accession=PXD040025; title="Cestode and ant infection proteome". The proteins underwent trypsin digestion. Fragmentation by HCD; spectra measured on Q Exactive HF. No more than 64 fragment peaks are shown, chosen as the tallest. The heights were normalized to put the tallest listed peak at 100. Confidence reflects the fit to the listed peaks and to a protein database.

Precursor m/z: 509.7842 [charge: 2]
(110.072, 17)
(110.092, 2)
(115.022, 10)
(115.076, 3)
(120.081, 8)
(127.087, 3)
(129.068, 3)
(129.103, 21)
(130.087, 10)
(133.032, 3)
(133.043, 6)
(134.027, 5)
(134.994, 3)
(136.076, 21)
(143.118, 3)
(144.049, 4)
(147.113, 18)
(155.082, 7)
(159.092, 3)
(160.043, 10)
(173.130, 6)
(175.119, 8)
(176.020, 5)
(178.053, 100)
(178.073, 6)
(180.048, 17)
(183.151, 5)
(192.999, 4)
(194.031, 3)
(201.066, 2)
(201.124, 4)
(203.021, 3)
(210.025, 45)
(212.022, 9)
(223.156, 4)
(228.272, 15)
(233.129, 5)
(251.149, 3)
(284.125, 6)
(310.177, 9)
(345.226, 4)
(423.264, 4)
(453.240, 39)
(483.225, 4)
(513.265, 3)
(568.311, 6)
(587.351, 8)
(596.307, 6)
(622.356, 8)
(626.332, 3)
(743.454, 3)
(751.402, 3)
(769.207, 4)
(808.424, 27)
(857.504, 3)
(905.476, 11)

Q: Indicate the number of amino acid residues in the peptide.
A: Residues: 10.

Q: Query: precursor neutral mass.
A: Taking the proton mass 1.00728 off the m/z and then multiplying by 2 gives 1017.554 Da.

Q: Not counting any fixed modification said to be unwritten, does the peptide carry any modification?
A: No modifications to list.

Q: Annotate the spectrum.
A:
  129.103 y1-H2O
  130.087 y1-NH3
  136.076 imm(Y)
  147.113 y1
  183.151 a2
  284.125 PGE internal
  310.177 y2
  423.264 y3
  453.240 y9²⁺
  483.225 PGEGAA internal
  568.311 a7
  596.307 b7
  622.356 y6
  751.402 y7
  808.424 y8
  905.476 y9

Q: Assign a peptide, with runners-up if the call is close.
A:
  LPGEGAALYK (confident)

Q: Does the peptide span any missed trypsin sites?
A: The peptide contains none.

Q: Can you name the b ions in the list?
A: b7.

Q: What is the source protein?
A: phosphoribosylformylglycinamidine synthase (LOC112465303, A0A6J1R6K9, Temnothorax curvispinosus), residues 425 to 434 (shared; other genes: 1).

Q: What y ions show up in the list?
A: y1, y2, y3, y6, y7, y8 and y9.